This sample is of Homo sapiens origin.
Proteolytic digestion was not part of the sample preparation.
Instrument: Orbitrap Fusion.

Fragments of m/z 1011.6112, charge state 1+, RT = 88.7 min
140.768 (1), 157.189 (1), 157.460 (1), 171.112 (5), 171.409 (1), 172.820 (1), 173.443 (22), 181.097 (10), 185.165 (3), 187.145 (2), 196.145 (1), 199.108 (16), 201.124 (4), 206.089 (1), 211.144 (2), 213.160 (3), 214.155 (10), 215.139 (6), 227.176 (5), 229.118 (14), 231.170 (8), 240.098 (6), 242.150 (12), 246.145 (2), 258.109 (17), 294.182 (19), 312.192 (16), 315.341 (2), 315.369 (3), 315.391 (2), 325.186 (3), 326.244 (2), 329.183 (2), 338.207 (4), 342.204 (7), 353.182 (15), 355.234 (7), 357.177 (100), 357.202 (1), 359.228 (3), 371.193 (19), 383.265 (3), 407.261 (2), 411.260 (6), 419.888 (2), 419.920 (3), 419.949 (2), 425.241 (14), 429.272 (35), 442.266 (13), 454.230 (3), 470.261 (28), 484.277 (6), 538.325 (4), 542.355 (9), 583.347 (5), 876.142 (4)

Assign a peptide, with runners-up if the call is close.
VEQILPTLV
ID confidence: 0.98
Other contenders: none

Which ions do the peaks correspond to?
357.18 b3; 429.27 y4; 470.26 b4; 371.19 internal EQI; 294.18 internal LPT-18; 258.11 internal EQ; 199.11 internal PT; 312.19 internal LPT; 353.18 internal EQI-18; 229.12 b2; 442.27 a4; 242.15 internal QI; 181.10 internal PT-18; 214.16 internal QI-28; 542.36 y5; 231.17 y2; 355.23 internal QIL; 411.26 y4-18; 215.14 internal TL; 484.28 internal EQIL; 240.10 internal EQ-18; 227.18 internal IL; 171.11 internal PT-28; 583.35 b5; 201.12 a2; 213.16 y2-18; 187.15 internal TL-28; 329.18 a3; 211.14 internal LP

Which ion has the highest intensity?
Peak at m/z 357.177, assigned b3: the first 3 residues (VEQ), charge 1+.